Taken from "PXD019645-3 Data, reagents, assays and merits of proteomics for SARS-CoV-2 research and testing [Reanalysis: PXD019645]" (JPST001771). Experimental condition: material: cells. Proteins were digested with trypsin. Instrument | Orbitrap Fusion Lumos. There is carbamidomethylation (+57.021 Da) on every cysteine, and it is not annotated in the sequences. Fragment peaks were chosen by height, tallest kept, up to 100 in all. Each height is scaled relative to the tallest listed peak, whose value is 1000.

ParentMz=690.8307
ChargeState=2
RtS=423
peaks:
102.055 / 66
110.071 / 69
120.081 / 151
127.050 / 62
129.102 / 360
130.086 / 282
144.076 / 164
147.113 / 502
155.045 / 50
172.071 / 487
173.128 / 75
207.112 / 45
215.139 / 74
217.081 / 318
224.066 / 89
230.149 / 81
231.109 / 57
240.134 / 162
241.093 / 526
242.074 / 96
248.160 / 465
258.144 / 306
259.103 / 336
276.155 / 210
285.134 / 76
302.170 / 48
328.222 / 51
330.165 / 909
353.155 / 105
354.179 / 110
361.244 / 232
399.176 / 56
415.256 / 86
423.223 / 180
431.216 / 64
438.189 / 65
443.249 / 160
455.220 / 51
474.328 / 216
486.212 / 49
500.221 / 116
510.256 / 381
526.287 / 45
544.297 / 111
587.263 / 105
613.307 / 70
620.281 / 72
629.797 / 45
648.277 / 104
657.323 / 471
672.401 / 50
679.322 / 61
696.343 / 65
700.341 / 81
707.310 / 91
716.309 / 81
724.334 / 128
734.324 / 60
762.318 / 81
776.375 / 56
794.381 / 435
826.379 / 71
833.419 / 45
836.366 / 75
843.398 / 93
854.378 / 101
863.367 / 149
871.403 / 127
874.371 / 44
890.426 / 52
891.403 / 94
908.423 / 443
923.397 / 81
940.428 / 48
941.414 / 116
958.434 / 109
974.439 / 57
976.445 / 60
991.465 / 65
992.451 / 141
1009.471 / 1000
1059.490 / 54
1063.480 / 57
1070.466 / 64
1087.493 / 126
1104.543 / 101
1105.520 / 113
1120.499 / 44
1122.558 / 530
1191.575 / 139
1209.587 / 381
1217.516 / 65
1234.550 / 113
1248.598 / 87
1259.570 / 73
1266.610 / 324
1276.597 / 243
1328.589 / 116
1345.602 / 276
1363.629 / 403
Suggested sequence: NGSLTNHFSFEK [very high]
Modified residues: none
Calculated mass: 1379.6470 Da
Precursor error: -0.1 ppm
Share of listed intensity explained: 62%
Backbone bonds with an ion: 11 of 11
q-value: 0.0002
Measured neutral mass: 1379.647 Da
Order taken from the database: none
Assignments: 102.055 = imm. E | 110.071 = imm. H | 120.081 = imm. F | 129.102 = y1-H2O | 130.086 = y1-NH3 | 144.076 = a2 | 147.113 = y1 | 155.045 = b2-NH3 | 172.071 = b2 | 215.139 = internal LT | 231.109 = a3 | 241.093 = b3-H2O | 242.074 = b3-NH3 | 258.144 = y2-H2O | 259.103 = b3 | 276.155 = y2 | 285.134 = internal HF | 302.170 = internal SLT | 353.155 = internal TNH | 354.179 = b4-H2O | 399.176 = internal NHF | 423.223 = y3 | 455.220 = b5-H2O | 486.212 = internal NHFS | 500.221 = internal TNHF | 510.256 = y4 | 657.323 = y5 | 696.343 = a7 | 707.310 = b7-NH3 | 724.334 = b7 | 776.375 = y6-H2O | 794.381 = y6 | 854.378 = b8-NH3 | 871.403 = b8 | 891.403 = y7-NH3 | 908.423 = y7 | 940.428 = b9-H2O | 941.414 = b9-NH3 | 958.434 = b9 | 991.465 = y8-H2O | 992.451 = y8-NH3 | 1009.471 = y8 | 1087.493 = b10-H2O | 1104.543 = y9-H2O | 1122.558 = y9 | 1191.575 = y10-H2O | 1209.587 = y10 | 1217.516 = b11-NH3 | 1234.550 = b11 | 1248.598 = y11-H2O | 1266.610 = y11